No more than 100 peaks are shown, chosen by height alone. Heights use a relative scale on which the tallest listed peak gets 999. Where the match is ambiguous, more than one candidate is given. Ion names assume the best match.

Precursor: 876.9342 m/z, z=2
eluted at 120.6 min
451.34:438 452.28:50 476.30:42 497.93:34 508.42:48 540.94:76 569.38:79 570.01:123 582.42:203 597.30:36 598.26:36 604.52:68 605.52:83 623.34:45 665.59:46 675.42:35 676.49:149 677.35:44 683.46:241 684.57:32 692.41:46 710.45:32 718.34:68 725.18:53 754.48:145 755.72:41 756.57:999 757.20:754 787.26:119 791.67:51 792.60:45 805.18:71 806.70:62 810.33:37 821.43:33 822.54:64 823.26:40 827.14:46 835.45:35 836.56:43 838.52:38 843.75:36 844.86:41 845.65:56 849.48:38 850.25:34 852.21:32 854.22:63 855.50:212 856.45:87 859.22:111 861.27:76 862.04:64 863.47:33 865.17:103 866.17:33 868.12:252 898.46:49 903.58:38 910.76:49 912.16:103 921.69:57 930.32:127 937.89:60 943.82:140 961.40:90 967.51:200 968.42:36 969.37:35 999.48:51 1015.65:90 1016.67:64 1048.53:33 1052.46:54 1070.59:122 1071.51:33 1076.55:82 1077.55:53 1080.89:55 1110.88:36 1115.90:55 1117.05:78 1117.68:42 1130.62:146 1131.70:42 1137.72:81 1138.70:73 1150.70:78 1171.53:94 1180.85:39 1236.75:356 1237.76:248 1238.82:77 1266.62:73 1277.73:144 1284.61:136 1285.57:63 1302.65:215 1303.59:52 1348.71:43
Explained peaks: y(1) 451.34, y(1) M+1 452.28, b(5) 476.30, y(2) 582.42, b(6) 623.34, y(3) 683.46, y(3) M+1 684.57, y(4) 754.48, y(5)-NH3 838.52, y(5) 855.50, y(5) M+1 856.45, prec-H2O^2 868.12, b(8) 898.46, b(9) 999.48, y(6) 1015.65, y(6) M+1 1016.67, b(10)-H2O 1052.46, b(10) 1070.59, b(10) M+1 1071.51, y(7) 1130.62, y(7) M+1 1131.70, b(11) 1171.53, y(8) 1277.73, b(12)-H2O 1284.61, b(12)-H2O M+1 1285.57, b(12) 1302.65, b(12) M+1 1303.59, y(9) 1348.71
Ranked matches: {"GLYAAFDC[Carbamidomethyl]TATMK[TMTpro]": "99%"}
PTMs: carbamidomethylation on C8 and a TMTpro tag on K13
Formula: C71[13C]7H122N16[15N]2O23S2
Theoretical neutral mass: 1751.8547 Da
Error: -0.5 ppm
Cleavages seen: 9 of 12
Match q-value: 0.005
Measured neutral mass: 1751.854 Da
Residues the ladder does not order: G1-A4

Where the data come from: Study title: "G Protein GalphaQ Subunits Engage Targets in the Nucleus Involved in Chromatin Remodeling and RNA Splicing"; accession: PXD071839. The sample material stems from Homo sapiens. Experimental condition: strain: HEK293A; material: cells; extract: streptavidin pulldown of biotinylated proteins; multiplexed conditions: Galphaq(Q209L)-TurboID, Galphaq(wild type)-TurboID, TurboID-CaaX control. The peptides come from proteins digested with trypsin. Mass spectrometer Orbitrap Fusion, fragmentation CID. The fragment scans are low resolution (about ±0.5 m/z).